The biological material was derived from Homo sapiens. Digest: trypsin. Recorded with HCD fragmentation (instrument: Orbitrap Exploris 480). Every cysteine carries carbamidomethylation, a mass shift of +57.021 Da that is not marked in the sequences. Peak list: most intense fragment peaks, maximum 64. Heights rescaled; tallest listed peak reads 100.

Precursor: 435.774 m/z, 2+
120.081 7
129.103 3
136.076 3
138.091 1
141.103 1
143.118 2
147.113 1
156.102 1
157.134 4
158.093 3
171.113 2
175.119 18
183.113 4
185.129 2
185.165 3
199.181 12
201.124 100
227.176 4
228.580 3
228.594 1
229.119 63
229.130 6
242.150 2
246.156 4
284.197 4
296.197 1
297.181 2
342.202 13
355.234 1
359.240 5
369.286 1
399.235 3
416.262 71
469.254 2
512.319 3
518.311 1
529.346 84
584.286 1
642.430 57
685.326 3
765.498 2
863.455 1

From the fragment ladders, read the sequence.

The 2+ precursor ion, m/z 435.774, has neutral mass 869.533 Da.

In the y series, reading runs from the C-terminus and begins at water plus a proton (19.018):
y1 175.119: +156.101 = R
y2 246.156: +71.037 = A
y3 359.240: +113.084 = L/I
y4 416.262: +57.022 = G
y5 529.346: +113.084 = L/I
y6 642.430: +113.084 = L/I
Going from the last y ion to the whole peptide (MH+): 228.11 = a gap that could be D + L/I, or E + V, or M + P

Series: b; read from: N-terminus; start: a proton (1.007):
b2 229.119: +228.112 = a gap that could be D + L/I, or E + V, or M + P
b3 342.202: +113.083 = L/I

Together the steps give <228.112>LLGLAR, with each open stretch written as its mass. L = Leu or Ile.

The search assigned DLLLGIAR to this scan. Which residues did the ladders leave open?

228.112 = DL (calculated 228.111)
The peptide's calculated mass is 869.533 Da.

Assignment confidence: firm
Ions assigned: {"143.118": "internal LG-28", "157.134": "internal IA-28", "158.093": "y1-17", "171.113": "internal LG", "175.119": "y1", "185.129": "internal IA", "199.181": "internal LL-28", "201.124": "a2", "227.176": "internal LL", "229.119": "b2", "229.130": "y2-17", "242.150": "internal GIA", "246.156": "y2", "284.197": "internal LLG", "342.202": "b3", "355.234": "internal LGIA", "359.240": "y3", "399.235": "y4-17", "416.262": "y4", "512.319": "y5-17", "529.346": "y5", "642.430": "y6"}